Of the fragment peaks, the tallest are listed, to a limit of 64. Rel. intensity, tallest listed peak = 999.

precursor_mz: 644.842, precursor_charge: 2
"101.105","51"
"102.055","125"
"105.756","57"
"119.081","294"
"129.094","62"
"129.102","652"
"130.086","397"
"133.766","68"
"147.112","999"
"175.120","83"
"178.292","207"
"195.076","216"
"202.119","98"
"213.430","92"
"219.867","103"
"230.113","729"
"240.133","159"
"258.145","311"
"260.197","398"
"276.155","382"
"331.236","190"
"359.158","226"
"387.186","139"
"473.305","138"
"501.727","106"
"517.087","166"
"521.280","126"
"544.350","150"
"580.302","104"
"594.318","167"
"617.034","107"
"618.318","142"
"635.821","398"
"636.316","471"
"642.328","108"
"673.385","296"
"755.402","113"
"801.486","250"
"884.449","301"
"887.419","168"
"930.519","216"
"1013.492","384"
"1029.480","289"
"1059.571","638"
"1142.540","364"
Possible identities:
#1 TQEEKEAAAALK - very strong, 99%
Modifications: none | Chemical formula: C54H93N15O21 | Theoretical neutral mass: 1287.6670 Da | Intensity explained: 65% | Bonds covered: 11 of 11 | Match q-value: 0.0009 | Species: Xenopus laevis | Neutral mass: 1287.669 Da | Residues whose order the peaks leave open: none
Identified fragments:
102.055  immonium E
129.102  y1-H2O
130.086  y1-NH3
147.112  y1
202.119  a2
230.113  b2
240.133  int. EK-H2O
258.145  int. EK
260.197  y2
331.236  y3
359.158  b3
387.186  int. EEK
473.305  y5
521.280  y10-H2O++
544.350  y6
594.318  y11++
636.316  p-NH3++
673.385  y7
801.486  y8
887.419  b8
930.519  y9
1029.480  b10
1059.571  y10

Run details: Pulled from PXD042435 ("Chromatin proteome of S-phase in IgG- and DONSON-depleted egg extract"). The sample material stems from Xenopus laevis. The sample: material: egg extract replicating chromatin; fraction: band 06. Digest: trypsin. Analysis was carried out on Orbitrap Fusion Lumos.